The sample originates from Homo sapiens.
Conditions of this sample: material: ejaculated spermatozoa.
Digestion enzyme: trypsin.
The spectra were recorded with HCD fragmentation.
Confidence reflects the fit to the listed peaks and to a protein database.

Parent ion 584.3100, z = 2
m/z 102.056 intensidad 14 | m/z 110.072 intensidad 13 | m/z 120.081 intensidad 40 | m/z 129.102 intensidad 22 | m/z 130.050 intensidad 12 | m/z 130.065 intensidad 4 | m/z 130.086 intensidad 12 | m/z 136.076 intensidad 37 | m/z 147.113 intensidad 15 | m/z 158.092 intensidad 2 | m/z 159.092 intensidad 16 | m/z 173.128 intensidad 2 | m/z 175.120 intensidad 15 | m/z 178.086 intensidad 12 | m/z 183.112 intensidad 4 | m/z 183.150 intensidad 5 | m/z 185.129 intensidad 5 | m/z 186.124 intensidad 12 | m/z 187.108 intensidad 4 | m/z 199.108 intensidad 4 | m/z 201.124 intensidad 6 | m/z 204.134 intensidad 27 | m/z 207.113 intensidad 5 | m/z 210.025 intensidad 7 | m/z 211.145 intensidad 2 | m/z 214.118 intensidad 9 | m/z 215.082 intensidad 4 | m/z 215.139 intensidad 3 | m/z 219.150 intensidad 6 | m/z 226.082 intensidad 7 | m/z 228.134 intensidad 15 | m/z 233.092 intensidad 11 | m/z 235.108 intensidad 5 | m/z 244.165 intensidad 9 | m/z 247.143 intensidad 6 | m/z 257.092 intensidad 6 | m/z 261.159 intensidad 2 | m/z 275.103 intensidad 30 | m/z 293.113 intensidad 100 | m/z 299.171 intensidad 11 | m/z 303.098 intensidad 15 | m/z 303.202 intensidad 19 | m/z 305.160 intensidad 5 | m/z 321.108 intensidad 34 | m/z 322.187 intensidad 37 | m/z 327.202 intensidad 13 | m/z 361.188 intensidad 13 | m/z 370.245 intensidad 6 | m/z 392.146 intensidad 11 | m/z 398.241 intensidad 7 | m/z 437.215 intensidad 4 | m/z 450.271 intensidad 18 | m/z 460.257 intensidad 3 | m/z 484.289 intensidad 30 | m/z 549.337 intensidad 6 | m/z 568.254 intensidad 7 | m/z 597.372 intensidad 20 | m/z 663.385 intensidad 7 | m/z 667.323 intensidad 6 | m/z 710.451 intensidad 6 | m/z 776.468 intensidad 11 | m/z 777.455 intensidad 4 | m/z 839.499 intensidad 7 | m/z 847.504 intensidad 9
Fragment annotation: 147.113 -> y1; 204.134 -> y2; 303.202 -> y3; 450.271 -> y4; 549.337 -> y5; 663.385 -> y6; 776.468 -> y7; 847.504 -> y8; 321.108 -> b2; 392.146 -> b3; 129.102 -> y1-H2O; 130.086 -> y1-NH3; 186.124 -> y2-H2O; 187.108 -> y2-NH3; 303.098 -> b2-H2O; 130.050 -> a1; 293.113 -> a2; 185.129 -> int(AL); 207.113 -> int(YA-CO); 214.118 -> int(NV); 219.150 -> int(VF-CO); 228.134 -> int(LN); 235.108 -> int(YA); 247.143 -> int(VF); 299.171 -> int(ALN); 327.202 -> int(LNV); 361.188 -> int(NVF); 398.241 -> int(ALNV); 460.257 -> int(NVFV); 120.081 -> Imm-F; 136.076 -> Imm-Y
Peptide matches:
#1 [Acetyl]-DYALNVFVGK (prob. 90%)
Modified residues: acetylation on the N-terminus; Theoretical neutral mass: 1166.5972 Da; Mass error: +7.1 ppm; Backbone bonds with an ion: 8 of 9; Protein: Izumo sperm-egg fusion protein 2 (IZUMO2, Q6UXV1); Position in protein: 67-76; Taxon: Homo sapiens; Neutral mass: 1166.605 Da; Residues whose order the peaks leave open: D1-Y2